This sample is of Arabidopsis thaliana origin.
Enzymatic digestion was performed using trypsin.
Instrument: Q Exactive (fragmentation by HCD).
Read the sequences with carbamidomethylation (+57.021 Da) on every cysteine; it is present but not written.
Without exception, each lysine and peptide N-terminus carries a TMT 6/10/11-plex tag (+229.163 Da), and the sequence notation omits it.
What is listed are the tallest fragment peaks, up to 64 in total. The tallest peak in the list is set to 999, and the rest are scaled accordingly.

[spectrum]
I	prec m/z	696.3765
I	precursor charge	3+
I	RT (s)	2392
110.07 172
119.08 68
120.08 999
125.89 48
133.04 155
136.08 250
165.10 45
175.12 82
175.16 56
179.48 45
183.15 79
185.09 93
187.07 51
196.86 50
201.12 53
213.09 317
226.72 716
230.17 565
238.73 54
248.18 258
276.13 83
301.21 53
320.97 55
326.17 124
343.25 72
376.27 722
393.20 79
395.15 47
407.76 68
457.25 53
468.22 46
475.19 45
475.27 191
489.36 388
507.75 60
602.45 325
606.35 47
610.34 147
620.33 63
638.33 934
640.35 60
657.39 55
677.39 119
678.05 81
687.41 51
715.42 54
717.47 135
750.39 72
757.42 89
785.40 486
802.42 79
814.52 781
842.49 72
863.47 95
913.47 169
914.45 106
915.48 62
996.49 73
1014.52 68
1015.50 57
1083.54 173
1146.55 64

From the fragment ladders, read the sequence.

For precursor m/z 696.3765 and charge 3+: neutral mass 2086.108 Da.

y ladder, starting at 19.018 for water plus a proton, read from the C-terminus:
y1 376.27: +357.25 = K(+229.16)
y2 489.36: +113.09 = L/I
y3 602.45: +113.09 = L/I
y4 717.47: +115.02 = D
y5 814.52: +97.05 = P
MH+ exceeds the last y ion by 1272.59, corresponding to unidentified residues

Stepping through the b ions from the N-terminus, beginning from a proton (1.007):
b1 301.21: +300.20 = A with the terminal +229.16
b3 475.27: +174.06 = a mass that would fit S + S
b4 638.33: +163.06 = Y
b5 785.40: +147.07 = F
b6 913.47: +128.07 = Q
b7 1014.52: +101.05 = T

Between the cleavages of b 1014.52 and y 814.52, by the precursor mass: 259.08 = a gap that may be C(+57.02) + V, or M + Q (this step gives no order)

So far the sequence reads A<gap 174.06>YFQT<gap 259.08>PDLLK, with masses in place of the unread parts. L stands for leucine or isoleucine, which have the same mass.

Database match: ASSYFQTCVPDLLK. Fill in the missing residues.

SS weighs 174.064, for the gap of 174.06.
C[Carbamidomethyl]V weighs 259.099, for the gap of 259.08.
The whole peptide comes to 2086.117 Da, against 2086.108 measured.

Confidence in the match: secure
Marked peaks: y1 +K (376.27) | y2 +L (489.36) | y3 +L (602.45) | y4 +D (717.47) | y5 +P (814.52) | y5++ (407.76) | b1 +A (301.21) | b3 +SS (475.27) | b4 +Y (638.33) | b5 +F (785.40) | b6 +Q (913.47) | b7 +T (1014.52) | b3-H2O (457.25) | b4-H2O (620.33) | b7-H2O (996.49) | a4 (610.34) | int(PD-CO) (185.09) | int(PD) (213.09) | int(FQ) (276.13) | int(PDL) (326.17) | imm. F (120.08) | imm. C(cam) (133.04) | imm. Y (136.08) | whole tag (230.17)